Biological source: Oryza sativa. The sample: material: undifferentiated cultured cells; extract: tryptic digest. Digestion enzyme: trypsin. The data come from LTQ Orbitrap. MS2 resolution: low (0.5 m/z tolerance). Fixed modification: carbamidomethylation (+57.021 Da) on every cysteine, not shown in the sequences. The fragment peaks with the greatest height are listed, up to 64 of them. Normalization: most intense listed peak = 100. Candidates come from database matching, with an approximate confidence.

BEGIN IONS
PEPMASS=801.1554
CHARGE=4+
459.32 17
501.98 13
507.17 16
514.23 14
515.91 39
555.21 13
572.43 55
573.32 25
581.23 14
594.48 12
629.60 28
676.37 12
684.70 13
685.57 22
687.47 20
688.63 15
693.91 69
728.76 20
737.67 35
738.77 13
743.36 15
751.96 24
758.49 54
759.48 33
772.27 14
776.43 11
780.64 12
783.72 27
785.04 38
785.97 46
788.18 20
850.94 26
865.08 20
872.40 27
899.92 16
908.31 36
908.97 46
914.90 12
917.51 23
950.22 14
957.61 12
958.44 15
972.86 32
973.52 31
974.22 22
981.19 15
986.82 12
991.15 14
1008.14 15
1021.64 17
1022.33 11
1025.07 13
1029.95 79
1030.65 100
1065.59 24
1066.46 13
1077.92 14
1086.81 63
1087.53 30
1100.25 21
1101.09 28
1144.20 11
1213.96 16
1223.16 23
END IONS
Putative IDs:
  KKGHSYSEIINESLIESVDSLNPFMHAR (0.99)
PTMs: none
Elemental formula: C140H221N39O45S
Calculated mass: 3200.5924 Da
Precursor mass error: +0.0 ppm
Explained intensity: 53%
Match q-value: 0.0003
Precursor neutral mass: 3200.592 Da
Stretches of unproven order: K1-E8, E16-V18, S20-L21, P23-F24, M25-R28
Annotation:
  514.23 y4
  758.49 y6
  872.40 y7
  594.48 y10²⁺
  865.08 y15²⁺
  908.31 y16²⁺
  972.86 y17²⁺
  1029.95 y18²⁺
  1086.81 y19²⁺
  917.51 b8
  459.32 b8²⁺
  1030.65 b9
  515.91 b9²⁺
  572.43 b10²⁺
  629.60 b11²⁺
  693.91 b12²⁺
  737.67 b13²⁺
  850.94 b15²⁺
  1008.14 b18²⁺
  1065.59 b19²⁺
  785.04 b14-H2O²⁺
  687.47 y12²⁺ or y18³⁺
  759.48 y6+i